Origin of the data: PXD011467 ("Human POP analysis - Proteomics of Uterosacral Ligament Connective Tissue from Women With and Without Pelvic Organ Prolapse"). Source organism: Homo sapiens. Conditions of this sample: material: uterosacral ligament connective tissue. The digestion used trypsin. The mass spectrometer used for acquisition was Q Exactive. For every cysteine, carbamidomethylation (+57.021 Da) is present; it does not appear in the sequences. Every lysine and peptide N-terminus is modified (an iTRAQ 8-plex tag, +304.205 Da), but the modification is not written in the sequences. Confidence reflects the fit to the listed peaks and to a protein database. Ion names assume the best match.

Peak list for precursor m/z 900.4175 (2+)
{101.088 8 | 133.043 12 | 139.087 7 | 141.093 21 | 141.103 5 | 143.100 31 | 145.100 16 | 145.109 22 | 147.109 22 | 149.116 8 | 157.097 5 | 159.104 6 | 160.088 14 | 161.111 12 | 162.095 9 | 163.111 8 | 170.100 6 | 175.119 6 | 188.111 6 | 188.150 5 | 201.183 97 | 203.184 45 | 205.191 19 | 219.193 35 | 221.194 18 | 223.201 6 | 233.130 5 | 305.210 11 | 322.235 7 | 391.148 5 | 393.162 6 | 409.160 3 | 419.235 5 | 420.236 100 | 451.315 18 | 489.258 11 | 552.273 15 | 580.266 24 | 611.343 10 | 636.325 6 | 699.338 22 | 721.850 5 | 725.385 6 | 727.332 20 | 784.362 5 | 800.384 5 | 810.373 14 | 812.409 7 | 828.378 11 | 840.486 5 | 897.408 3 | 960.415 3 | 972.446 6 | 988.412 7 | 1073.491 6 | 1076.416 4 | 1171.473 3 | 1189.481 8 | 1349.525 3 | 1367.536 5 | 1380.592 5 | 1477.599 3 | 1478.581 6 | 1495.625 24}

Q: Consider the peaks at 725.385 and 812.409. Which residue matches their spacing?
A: The match is serine (S): gap 87.024, residue mass 87.032.

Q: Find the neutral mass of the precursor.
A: Computed: 1798.820 Da. Method: (m/z − 1.00728) × 2.

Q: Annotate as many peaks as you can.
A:
  451.315 y1
  611.343 y2
  725.385 y3
  812.409 y4
  972.446 y5
  1073.491 y6
  1380.592 y8
  420.236 b1
  580.266 b2
  727.332 b3
  828.378 b4
  988.412 b5
  1189.481 b7
  810.373 b4-H2O
  1171.473 b7-H2O
  552.273 a2
  699.338 a3
  800.384 a4
  960.415 a5
  133.043 Imm-C(cam)
  305.210 whole tag

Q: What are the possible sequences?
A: DCFTCSNCK (confidence 99%)